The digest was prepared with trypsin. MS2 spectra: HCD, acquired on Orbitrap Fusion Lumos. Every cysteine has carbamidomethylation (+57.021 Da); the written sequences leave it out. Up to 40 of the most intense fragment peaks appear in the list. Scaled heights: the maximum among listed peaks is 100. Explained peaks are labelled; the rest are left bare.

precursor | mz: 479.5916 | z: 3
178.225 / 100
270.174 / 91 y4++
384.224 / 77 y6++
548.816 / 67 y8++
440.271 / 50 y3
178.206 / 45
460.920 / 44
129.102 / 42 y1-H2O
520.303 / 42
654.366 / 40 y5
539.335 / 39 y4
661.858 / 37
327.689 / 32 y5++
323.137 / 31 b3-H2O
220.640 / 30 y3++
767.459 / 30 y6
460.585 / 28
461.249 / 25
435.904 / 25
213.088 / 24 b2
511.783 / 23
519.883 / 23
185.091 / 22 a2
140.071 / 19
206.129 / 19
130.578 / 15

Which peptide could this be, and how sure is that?
#1 [Gln->pyro-Glu]-QTQSK[GG]IDVHRK | 0.99